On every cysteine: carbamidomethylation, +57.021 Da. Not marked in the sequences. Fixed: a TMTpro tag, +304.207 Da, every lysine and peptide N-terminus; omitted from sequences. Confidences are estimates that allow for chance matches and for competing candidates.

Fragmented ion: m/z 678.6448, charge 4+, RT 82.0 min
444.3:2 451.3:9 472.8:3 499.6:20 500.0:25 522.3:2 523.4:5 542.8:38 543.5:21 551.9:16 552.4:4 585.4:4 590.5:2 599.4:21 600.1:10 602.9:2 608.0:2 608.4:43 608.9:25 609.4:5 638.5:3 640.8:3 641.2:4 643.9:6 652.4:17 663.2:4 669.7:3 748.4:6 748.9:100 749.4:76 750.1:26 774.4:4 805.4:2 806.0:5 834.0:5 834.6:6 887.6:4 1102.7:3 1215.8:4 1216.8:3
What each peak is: {"451.3": "y1", "500.0": "y11^3+", "522.3": "y2", "551.9": "b8^2+", "608.4": "b9^2+", "748.9": "y11^2+", "774.4": "b4", "805.4": "y12^2+", "834.0": "y13^2+", "887.6": "b5", "1102.7": "b8", "1215.8": "b9", "1216.8": "b9 13C"}
Candidates, best first: {"QILDIGTGLPTSPNVHEIAK": "90%"}
Modifications: only the fixed ones | Calculated monoisotopic mass: 2710.5515 Da | Matched intensity: 41% | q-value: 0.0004 | Protein: SAM-dependent methyltransferase (KY5_7753, A0A291QM27) | Neutral mass: 2710.550 Da

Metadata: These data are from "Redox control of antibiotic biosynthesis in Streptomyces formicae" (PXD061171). This sample is of Streptomyces formicae origin. The sample: material: whole-cell biomass; medium: SFM agar; time: 5 days growth. The proteins underwent trypsin digestion. Spectra were acquired by CID fragmentation; the instrument was Orbitrap Eclipse. Fragments were measured at unit resolution, so match them within 0.5 m/z.